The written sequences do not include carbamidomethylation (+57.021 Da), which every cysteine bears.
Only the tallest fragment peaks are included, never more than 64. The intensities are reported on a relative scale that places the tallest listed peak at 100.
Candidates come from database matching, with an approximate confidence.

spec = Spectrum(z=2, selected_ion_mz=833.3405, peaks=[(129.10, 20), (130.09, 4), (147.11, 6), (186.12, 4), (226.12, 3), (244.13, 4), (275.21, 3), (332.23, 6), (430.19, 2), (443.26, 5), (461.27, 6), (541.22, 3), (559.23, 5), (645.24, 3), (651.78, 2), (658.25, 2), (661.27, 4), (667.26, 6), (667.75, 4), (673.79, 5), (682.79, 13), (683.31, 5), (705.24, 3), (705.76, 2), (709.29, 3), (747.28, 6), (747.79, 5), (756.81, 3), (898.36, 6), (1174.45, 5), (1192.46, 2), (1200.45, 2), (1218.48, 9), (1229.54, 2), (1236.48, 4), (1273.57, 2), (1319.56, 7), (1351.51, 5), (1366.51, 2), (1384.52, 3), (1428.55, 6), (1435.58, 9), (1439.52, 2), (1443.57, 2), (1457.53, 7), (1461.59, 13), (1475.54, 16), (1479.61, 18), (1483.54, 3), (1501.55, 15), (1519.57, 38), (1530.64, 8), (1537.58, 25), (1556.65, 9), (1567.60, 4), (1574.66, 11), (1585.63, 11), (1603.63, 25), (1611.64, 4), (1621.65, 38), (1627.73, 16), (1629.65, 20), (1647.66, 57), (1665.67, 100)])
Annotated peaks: y_1 +K at 147.11, y_2 +K at 275.21, y_3 +G at 332.23, y_4 +E at 461.27, y_10 at 1236.48, y_11(2+) +K at 682.79, y_12 +D at 1479.61, b_4 at 430.19, b_13 at 1519.57, y_1-H2O at 129.10, y_1-NH3 at 130.09, y_4-H2O at 443.26, y_10-H2O at 1218.48, y_11-H2O(2+) at 673.79, y_12-H2O at 1461.59, b_13-H2O at 1501.55, precursor at 1665.67
Potential peptides:
- ADDKETCFAEEGKK with a calcium ion in place of two protons (+37.947 Da); the site is not settled (90%)
Protein's organism: Homo sapiens

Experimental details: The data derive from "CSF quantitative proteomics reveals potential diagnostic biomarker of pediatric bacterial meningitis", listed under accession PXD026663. Organism of origin: Homo sapiens. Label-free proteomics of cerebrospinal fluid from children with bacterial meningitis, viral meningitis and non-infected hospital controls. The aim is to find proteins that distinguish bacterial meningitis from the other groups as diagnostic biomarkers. Sample conditions: material: cerebrospinal fluid. The protease here was trypsin. Instrument | Q Exactive. Fragment m/z values are singly charged equivalents where a charge could be assigned, and as recorded otherwise.